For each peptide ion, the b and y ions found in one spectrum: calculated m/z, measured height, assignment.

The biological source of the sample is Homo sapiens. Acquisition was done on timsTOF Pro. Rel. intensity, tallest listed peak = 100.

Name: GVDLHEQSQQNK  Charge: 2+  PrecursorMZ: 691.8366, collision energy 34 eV
261.156 61 y2
385.208 65 b4
522.267 64 b5
604.305 100 y5
651.310 34 b6
732.363 53 y6
779.368 92 b7
861.406 61 y7
866.400 60 b8
994.459 35 b9
998.465 22 y8
1122.517 56 b10
1236.560 30 b11

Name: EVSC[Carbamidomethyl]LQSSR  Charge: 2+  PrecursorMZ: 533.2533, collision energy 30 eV
349.183 93 y3
477.242 93 y4
590.326 100 y5
750.356 61 y6
837.388 63 y7
936.457 37 y8

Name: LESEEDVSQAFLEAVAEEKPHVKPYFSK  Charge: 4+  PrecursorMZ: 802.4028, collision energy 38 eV
243.134 64 b2
330.166 65 b3
381.213 17 y3
459.209 73 b4
503.279 46 y8^2
551.806 82 y9^2
588.251 85 b5
641.329 45 y5
680.375 35 y11^2
703.278 94 b6
744.896 88 y12^2
769.424 59 y6
780.414 60 y13^2
802.346 94 b7
829.949 77 y14^2
865.467 61 y15^2
868.493 65 y7
889.379 45 b8
929.989 100 y16^2
986.531 46 y17^2
1005.552 48 y8
1017.437 36 b9
1060.065 50 y18^2
1088.474 91 b10
1095.583 62 y19^2
1102.604 50 y9
1159.613 63 y20^2
1203.129 54 y21^2
1235.543 32 b11
1359.742 6 y11
1374.698 47 y24^2
1477.669 33 b13
1488.785 46 y12